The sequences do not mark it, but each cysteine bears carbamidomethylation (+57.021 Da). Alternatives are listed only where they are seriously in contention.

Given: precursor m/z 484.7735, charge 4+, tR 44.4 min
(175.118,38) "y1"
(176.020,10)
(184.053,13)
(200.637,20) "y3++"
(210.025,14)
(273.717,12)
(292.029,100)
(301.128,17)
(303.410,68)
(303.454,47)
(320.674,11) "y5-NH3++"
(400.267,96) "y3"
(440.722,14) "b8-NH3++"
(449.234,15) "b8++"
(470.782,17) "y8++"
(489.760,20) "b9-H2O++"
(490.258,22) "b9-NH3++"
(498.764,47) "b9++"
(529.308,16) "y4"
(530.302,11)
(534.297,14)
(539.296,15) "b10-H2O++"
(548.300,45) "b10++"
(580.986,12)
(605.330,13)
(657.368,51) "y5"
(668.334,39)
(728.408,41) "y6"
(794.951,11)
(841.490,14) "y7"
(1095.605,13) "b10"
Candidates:
1. [+42.0106]-GTKRPNNSVVLAQEPKR (confidence 99%)
Molecular formula: C82H142N28O26
Error: -0.1 ppm
Backbone bonds with an ion: 8 of 16
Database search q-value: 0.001
From protein: U5 small nuclear ribonucleoprotein 40 kDa protein (Dvir\GJ24581, B4LU69)
Order not fixed by the main ion series: G1-S8, P15-K16

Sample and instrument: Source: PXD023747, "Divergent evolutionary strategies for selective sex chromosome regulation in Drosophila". Sampled organism(s): Drosophila virilis. Experimental condition: treatment: FLAG-only control pull-down; extract: anti-FLAG affinity purification, on-bead tryptic digest. For digestion, trypsin was used. The fragmentation method was HCD, and the measurements were made on Q Exactive HF.